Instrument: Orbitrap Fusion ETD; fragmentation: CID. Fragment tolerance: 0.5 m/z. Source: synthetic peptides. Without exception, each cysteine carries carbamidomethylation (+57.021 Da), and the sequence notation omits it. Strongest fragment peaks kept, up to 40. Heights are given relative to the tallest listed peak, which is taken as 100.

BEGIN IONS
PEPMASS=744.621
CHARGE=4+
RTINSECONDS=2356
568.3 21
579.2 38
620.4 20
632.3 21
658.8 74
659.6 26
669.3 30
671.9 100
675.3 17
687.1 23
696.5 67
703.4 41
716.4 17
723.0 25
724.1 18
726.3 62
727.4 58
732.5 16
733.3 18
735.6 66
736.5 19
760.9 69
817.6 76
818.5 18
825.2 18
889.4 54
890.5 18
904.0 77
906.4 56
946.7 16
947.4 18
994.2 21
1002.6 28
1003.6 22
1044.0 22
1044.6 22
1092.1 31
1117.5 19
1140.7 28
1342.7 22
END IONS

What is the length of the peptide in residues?
The peptide is 25 residues long.

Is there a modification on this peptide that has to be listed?
The answer is no.

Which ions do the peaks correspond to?
y5 = 632.3; y6 +A = 703.4; y7 +W = 889.4; y8 +L = 1002.6; y9 +D = 1117.5; y11 +PQ = 1342.7; y11²⁺ = 671.9; y16²⁺ = 994.2; y18²⁺ +PV = 1092.1; y19²⁺ +P = 1140.7; y19³⁺ = 760.9; y23³⁺ = 904.0; b5 = 568.3; b12²⁺ = 675.3; b14²⁺ +HF = 817.6; b16³⁺ +PQ = 620.4; b17³⁺ +D = 658.8; b21³⁺ = 825.2; b23³⁺ +QD = 906.4; b18²⁺ or y17²⁺ = 1044.0; y8+i = 1003.6

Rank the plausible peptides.
HEMVAKPPVICSHFPQDLWAEQDIK
Confidence: confident

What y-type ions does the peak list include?
y5, y6, y7, y8, y9, y11, y16, y18, y19 and y23.